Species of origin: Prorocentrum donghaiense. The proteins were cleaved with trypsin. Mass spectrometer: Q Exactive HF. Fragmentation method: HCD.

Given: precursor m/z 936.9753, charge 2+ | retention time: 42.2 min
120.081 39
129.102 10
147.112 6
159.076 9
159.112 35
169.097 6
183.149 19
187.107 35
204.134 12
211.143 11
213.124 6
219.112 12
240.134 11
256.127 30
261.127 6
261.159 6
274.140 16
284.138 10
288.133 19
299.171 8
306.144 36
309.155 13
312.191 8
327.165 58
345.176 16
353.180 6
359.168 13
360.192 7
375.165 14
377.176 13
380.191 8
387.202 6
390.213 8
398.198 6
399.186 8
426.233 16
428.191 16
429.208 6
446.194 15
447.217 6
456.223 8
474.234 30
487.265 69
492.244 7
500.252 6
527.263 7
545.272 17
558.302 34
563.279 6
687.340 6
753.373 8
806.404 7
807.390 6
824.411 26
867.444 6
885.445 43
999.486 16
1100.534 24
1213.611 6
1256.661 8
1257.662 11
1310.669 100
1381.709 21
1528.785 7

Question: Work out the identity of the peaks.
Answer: [(1310.669, "y(12)"), (487.265, "y(4)"), (327.165, "b(4)-18"), (885.445, "y(8)"), (120.081, "immonium F"), (306.144, "int SAF"), (159.112, "a(2)"), (187.107, "b(2)"), (558.302, "y(5)"), (256.127, "b(3)-18"), (474.234, "b(5)-18"), (1100.534, "y(10)"), (1381.709, "y(13)"), (183.149, "int PI-28"), (288.133, "int SAF-18"), (545.272, "b(6)-18"), (274.140, "b(3)"), (426.233, "int PITN"), (999.486, "y(9)"), (345.176, "b(4)"), (204.134, "y(2)"), (219.112, "int AF"), (211.143, "int PI"), (129.102, "y(1)-18"), (284.138, "int PW"), (159.076, "int SA"), (390.213, "y(3)"), (399.186, "int PTEA"), (312.191, "int PIT"), (492.244, "b(5)"), (1528.785, "y(14)"), (147.112, "y(1)"), (500.252, "y(9)^2+"), (169.097, "b(2)-18"), (563.279, "b(6)"), (687.340, "y(6)"), (1213.611, "y(11)"), (387.202, "int AFAP")]

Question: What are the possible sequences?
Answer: SVSAFAPITNPTEAPWGK
Reliability: 0.99
Other candidates: none

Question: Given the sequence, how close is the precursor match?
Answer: The m/z calculates to 936.9782, so the error is -3.1 ppm.

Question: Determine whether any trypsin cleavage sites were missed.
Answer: There are none.